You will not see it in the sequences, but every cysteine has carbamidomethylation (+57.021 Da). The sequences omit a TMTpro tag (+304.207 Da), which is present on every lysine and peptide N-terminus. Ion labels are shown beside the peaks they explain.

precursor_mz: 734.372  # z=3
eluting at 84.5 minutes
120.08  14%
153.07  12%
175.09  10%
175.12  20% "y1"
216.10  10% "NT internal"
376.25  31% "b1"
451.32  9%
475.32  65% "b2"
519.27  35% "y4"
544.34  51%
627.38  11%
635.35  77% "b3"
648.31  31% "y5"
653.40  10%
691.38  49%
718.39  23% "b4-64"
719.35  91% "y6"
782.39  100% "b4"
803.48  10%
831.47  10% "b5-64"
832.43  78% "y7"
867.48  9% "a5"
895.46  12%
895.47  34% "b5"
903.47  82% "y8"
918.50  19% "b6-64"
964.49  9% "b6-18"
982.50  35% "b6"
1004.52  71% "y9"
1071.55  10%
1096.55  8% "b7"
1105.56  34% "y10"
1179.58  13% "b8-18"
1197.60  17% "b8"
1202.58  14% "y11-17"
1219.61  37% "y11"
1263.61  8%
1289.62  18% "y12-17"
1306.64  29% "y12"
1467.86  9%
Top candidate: AVCM(+15.99)LSNTTAIAEAW(+15.99)AR
ID confidence: moderate, 70%
Close rivals: something unlisted [very low, 30%]
Measured neutral mass: 2200.094 Da

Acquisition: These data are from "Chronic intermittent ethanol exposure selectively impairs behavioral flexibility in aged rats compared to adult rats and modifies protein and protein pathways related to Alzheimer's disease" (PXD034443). Sample organism: Rattus norvegicus. Experimental condition: material: hippocampus; time: young adult (8 weeks old at start); tmt mix: ethanol gavage and water gavage rats; fraction: 4. The digest was prepared with trypsin. Run on Q Exactive HF.